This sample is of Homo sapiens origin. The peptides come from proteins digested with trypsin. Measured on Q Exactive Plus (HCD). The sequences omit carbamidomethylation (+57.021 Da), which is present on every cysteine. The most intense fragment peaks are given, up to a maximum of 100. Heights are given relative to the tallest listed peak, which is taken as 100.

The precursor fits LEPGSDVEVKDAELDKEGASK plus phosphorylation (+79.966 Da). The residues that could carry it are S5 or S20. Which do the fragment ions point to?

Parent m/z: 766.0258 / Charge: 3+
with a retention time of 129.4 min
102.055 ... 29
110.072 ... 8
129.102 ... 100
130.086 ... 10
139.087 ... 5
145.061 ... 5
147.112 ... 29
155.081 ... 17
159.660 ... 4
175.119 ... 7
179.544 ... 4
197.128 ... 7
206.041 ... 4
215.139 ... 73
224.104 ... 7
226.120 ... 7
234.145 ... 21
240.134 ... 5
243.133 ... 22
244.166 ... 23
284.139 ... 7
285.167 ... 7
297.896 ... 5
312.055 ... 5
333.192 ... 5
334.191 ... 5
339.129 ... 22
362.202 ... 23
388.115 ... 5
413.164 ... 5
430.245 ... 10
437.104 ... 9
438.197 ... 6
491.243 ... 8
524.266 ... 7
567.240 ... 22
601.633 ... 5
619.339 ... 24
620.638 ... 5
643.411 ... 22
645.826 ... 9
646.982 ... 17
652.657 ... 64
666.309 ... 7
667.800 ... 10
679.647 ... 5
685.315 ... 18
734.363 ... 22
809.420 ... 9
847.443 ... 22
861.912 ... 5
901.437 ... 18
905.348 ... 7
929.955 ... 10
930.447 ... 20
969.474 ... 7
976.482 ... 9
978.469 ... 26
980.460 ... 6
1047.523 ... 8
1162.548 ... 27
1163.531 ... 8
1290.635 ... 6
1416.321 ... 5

The site that agrees with y(4)+ at 362.202, y(6)+ at 619.339 and y(11)+ at 1162.548 is S5 and not S20. The site is S5, and the peptide is written LEPGS[+79.9663]DVEVKDAELDKEGASK.

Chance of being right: 0.99
Assignments:
| m/z | ion |
|---|---|
| 129.102 | y(1)-H2O+ |
| 215.139 | a(2)+ |
| 102.055 | immonium E |
| 147.112 | y(1)+ |
| 1162.548 | y(11)+ |
| 978.469 | y(19)-H3PO4++ |
| 619.339 | y(6)+ |
| 362.202 | y(4)+ |
| 734.363 | y(7)+ |
| 243.133 | b(2)+ |
| 847.443 | y(8)+ |
| 234.145 | y(2)+ |
| 685.315 | y(19)+++ |
| 901.437 | y(17)-H3PO4++ |
| 155.081 | int. PG |
| 130.086 | y(1)-NH3+ |
| 929.955 | y(18)-H3PO4++ |
| 809.420 | y(15)++ |
| 976.482 | y(9)+ |
| 645.826 | y(12)++ |
| 437.104 | int. PGS[+79.9663]D |
| 491.243 | y(5)+ |
| 1047.523 | y(10)+ |
| 524.266 | y(10)++ |
| 1290.635 | y(12)+ |